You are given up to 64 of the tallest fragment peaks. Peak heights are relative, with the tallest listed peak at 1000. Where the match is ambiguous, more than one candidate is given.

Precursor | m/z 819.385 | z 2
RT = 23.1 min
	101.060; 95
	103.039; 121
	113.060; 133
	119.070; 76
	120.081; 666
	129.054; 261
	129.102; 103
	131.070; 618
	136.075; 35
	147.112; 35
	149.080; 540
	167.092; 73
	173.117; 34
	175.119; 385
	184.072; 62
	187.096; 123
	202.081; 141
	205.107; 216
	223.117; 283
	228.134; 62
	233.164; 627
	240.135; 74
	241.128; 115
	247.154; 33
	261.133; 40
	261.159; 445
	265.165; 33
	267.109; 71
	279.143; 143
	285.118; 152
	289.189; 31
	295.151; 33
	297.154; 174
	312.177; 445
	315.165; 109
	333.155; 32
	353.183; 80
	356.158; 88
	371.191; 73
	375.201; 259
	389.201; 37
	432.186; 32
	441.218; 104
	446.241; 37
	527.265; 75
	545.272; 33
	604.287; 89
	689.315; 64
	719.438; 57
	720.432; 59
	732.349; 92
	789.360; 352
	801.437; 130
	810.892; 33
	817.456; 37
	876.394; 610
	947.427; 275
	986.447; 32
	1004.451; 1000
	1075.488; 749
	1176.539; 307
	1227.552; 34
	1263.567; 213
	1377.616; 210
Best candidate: FLNSTAGASGGAYEHR, 99%
Modified residues: none
Molecular formula: C70H104N22O24
Theoretical neutral mass: 1636.7594 Da
Explained intensity: 65%
Bonds covered: 13 of 15
Protein's organism: Homo sapiens
Precursor neutral mass: 1636.755 Da
Residues whose order the peaks leave open: F1-L2, G11-A12
Assigned peaks:
120.081	F immonium
136.075	Y immonium
175.119	y1
184.072	int NS-H2O
202.081	int NS
228.134	int LN
233.164	a2
261.159	b2
267.109	int EH
295.151	y2-NH3
297.154	int LNS-H2O
312.177	y2
315.165	int LNS
375.201	b3
441.218	y3
545.272	b5-H2O
604.287	y4
689.315	y14(2+)
732.349	y6
789.360	y7
876.394	y8
947.427	y9
986.447	y10-H2O
1004.451	y10
1075.488	y11
1176.539	y12
1263.567	y13
1377.616	y14

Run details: In terms of species, the sample is from Homo sapiens. Recorded for this sample: run type: fraction series; strain: MHCC97H; material: cells; health: hepatocellular carcinoma; method: Q Exactive, data-dependent LC-MS/MS. Which fragmentation method? HCD.